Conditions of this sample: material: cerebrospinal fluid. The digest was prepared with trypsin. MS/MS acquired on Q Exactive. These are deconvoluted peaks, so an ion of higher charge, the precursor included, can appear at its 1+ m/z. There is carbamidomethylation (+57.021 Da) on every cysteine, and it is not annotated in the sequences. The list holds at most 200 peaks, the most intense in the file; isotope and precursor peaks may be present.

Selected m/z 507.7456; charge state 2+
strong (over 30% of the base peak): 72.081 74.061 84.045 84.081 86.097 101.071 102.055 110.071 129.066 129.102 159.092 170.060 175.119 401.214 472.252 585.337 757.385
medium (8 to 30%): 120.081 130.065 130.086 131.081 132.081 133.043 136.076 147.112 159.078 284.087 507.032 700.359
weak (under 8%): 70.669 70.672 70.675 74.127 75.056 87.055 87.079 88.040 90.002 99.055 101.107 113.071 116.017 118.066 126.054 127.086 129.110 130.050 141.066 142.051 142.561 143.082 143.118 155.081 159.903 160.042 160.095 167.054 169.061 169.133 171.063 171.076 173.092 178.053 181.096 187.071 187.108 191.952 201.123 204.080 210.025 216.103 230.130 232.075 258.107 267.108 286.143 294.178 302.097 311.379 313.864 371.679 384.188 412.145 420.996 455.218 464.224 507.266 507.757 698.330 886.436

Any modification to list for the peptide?
No.

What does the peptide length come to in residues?
It has 10 residues.

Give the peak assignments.
175.119 (y1 +R) | 401.214 (y3 +PE) | 472.252 (y4 +A) | 585.337 (y5 +L) | 700.359 (y6 +D) | 757.385 (y7 +G) | 886.436 (y8 +E) | 129.066 (b2 +GA) | 258.107 (b3 +E) | 384.188 (y3-NH3) | 455.218 (y4-NH3) | 412.145 (b5-H2O) | 101.071 (a2) | 284.087 (int EGD-H2O) | 302.097 (int EGD) | 84.045 (imm E-H2O) | 86.097 (imm L/I) | 88.040 (imm D) | 102.055 (imm E)

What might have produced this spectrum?
GAEGDLAPER, 99%

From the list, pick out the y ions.
y1, y3, y4, y5, y6, y7 and y8.

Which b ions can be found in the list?
b2 and b3.